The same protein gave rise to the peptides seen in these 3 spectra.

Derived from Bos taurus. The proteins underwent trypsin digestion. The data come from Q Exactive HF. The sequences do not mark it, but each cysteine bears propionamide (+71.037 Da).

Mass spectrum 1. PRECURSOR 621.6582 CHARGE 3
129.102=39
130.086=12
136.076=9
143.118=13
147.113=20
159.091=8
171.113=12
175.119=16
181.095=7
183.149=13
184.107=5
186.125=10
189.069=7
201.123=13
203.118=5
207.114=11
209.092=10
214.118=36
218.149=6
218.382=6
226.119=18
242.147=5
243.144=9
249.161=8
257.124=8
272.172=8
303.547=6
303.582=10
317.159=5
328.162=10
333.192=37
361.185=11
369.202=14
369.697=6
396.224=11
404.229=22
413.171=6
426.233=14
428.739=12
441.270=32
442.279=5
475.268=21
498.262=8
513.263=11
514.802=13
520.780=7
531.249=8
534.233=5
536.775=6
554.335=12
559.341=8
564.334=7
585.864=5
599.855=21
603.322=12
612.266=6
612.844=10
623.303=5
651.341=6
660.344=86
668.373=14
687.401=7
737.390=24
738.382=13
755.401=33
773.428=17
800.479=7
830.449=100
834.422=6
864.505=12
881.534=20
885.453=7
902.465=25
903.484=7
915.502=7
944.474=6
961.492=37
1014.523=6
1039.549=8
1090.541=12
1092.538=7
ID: NKPTLNSFMGLGQAAWK (firm, 99%)
Fragment annotation:
* 147.113 = y1
* 333.192 = y2
* 404.229 = y3
* 475.268 = y4
* 603.322 = y5
* 660.344 = y6
* 773.428 = y7
* 830.449 = y8
* 961.492 = y9
* 243.144 = b2
* 554.335 = b5
* 668.373 = b6
* 755.401 = b7
* 902.465 = b8
* 1090.541 = b10
* 129.102 = y1-H2O
* 130.086 = y1-NH3
* 944.474 = y9-NH3
* 226.119 = b2-NH3
* 651.341 = b6-NH3
* 737.390 = b7-H2O
* 738.382 = b7-NH3
* 369.202 = b7-H2O^2
* 369.697 = b7-NH3^2
* 885.453 = b8-NH3
* 143.118 = internal GL-CO
* 171.113 = internal GL
* 189.069 = internal MG
* 257.124 = internal GQA
* 328.162 = internal GQAA
* 426.233 = internal PTLN
* 513.263 = internal PTLNS
* 159.091 = W immonium

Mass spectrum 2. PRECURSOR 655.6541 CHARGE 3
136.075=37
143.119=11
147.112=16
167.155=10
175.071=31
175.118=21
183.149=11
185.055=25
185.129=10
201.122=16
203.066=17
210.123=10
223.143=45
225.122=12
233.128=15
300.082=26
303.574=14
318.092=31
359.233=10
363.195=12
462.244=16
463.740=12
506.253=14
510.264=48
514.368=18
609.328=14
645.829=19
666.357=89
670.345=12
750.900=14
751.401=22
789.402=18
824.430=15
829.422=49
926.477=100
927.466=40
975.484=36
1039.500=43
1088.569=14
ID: DSDFPIHNLPYGVFSTR (firm, 99%)
Fragment annotation:
* 175.118 = y1
* 363.195 = y3
* 510.264 = y4
* 609.328 = y5
* 666.357 = y6
* 829.422 = y7
* 926.477 = y8
* 463.740 = y8^2
* 645.829 = y11^2
* 750.900 = y13^2
* 824.430 = y14^2
* 203.066 = b2
* 318.092 = b3
* 1039.500 = b9
* 185.055 = b2-H2O
* 300.082 = b3-H2O
* 175.071 = a2
* 462.244 = internal PIHN
* 136.075 = Y immonium
* 751.401 = y13^2+i

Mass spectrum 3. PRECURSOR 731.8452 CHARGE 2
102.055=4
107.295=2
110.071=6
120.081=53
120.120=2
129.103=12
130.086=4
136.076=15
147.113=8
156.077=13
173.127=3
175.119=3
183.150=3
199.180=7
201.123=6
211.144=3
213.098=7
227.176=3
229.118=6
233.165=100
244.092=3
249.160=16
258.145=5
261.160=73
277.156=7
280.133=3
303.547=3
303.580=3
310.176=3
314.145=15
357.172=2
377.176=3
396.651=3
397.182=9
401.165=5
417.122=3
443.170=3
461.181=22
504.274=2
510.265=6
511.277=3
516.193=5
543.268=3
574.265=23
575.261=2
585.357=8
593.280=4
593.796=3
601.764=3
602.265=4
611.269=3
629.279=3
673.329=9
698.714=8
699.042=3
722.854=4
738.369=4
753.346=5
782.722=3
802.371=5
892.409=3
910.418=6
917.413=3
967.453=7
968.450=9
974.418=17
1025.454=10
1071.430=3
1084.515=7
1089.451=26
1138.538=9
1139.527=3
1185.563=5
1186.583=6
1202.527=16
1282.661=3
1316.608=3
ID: FLLDGDEVIM(+15.99)TGH (firm, 99%)
Fragment annotation:
* 156.077 = y1
* 213.098 = y2
* 314.145 = y3
* 461.181 = y4
* 574.265 = y5
* 673.329 = y6
* 802.371 = y7
* 917.413 = y8
* 974.418 = y9
* 1089.451 = y10
* 1202.527 = y11
* 601.764 = y11^2
* 261.160 = b2
* 397.182 = y4-CH4SO
* 443.170 = y4-H2O
* 510.265 = y5-CH4SO
* 1025.454 = y10-CH4SO
* 1071.430 = y10-H2O
* 1138.538 = y11-CH4SO
* 233.165 = a2
* 199.180 = internal LL-CO
* 201.123 = internal LD-CO
* 227.176 = internal LL
* 229.118 = internal LD
* 401.165 = internal LDGD
* 417.122 = internal DGDE
* 102.055 = E immonium
* 110.071 = H immonium
* 120.081 = F immonium
* 602.265 = y11^2+i

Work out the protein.
Fumarylacetoacetase (FAH, A5PKH3).

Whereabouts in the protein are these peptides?
DSDFPIHNLPYGVFSTR (9-25), NKPTLNSFMGLGQAAWK (63-79), FLLDGDEVIMTGH (383-395).

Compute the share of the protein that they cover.
47 of 419 residues; coverage 11%.